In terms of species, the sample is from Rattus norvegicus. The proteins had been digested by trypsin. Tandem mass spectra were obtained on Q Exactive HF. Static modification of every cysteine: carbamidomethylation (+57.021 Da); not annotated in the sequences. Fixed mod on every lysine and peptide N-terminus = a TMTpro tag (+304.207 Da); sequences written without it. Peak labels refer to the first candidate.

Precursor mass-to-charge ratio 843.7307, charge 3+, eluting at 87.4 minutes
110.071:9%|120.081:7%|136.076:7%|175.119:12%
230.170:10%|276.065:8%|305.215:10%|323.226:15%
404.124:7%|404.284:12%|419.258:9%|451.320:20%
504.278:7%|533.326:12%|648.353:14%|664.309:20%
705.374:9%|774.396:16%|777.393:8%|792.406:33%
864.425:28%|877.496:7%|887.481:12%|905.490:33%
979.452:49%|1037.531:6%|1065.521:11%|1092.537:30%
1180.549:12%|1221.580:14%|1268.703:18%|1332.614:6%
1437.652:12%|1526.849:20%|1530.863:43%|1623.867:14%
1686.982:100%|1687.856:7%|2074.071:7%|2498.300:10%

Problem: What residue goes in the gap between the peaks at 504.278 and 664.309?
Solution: gap=160.031; residue=cysteine (C) with carbamidomethylation; residue mass=160.031

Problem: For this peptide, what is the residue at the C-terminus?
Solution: That is arginine (R).

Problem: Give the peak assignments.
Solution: 979.452 -> y8; 792.406 -> b5; 905.490 -> b6; 1092.537 -> y9; 864.425 -> y7; 664.309 -> y5; 774.396 -> b5-H2O; 1221.580 -> y10; 648.353 -> b3; 1437.652 -> b10; 175.119 -> y1; 887.481 -> b6-H2O; 404.284 -> b1; 1180.549 -> b8; 533.326 -> b2; 1065.521 -> b7; 305.215 -> intact tag; 705.374 -> b4; 777.393 -> y6; 276.065 -> internal CD; 877.496 -> a6; 504.278 -> y4; 404.124 -> internal CDQ; 1332.614 -> y11-NH3; 1037.531 -> a7

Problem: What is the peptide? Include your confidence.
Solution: VEN[Deamidated]GSLCDQEIDSICSIER - 0.99

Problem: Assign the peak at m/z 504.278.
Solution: The peak at m/z 504.278 is assigned to y4, which represents the last 4 residues (SIER), charge 1+.

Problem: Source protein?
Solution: Phosphatidylinositol 3,4,5-trisphosphate 3-phosphatase and dual-specificity protein phosphatase PTEN (Pten, O54857), residues 290 to 308.